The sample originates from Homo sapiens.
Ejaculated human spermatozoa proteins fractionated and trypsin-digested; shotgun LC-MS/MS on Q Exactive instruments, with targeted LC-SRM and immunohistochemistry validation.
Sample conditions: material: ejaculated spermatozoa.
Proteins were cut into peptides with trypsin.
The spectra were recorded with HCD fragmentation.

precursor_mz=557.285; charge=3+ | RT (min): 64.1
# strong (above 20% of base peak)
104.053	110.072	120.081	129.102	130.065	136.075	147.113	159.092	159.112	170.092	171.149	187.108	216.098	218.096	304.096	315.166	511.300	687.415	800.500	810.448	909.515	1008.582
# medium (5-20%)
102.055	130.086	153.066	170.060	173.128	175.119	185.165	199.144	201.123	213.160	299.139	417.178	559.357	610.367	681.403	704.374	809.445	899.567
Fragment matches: {"y_1 +K": 147.113, "y_4 +HNL": 511.300, "y_5 +V": 610.367, "y_6 +A": 681.403, "y_7 +E": 810.448, "y_8 +V": 909.515, "y_9 +V": 1008.582, "y_1-H2O": 129.102, "y_1-NH3": 130.086, "y_13-NH3++": 704.374, "a_2": 218.096, "int MDG": 304.096, "int DGML": 417.178, "E immonium": 102.055, "M immonium": 104.053, "H immonium": 110.072}
Peptide call: NMDGMLVVEAVHNLK
P(correct): 0.99
Mods: none | Explained intensity: 39% | Bonds covered: 7 of 14 | Species: Homo sapiens | Neutral mass: 1668.833 Da | Order not fixed by the main ion series: N1-L6, H12-L14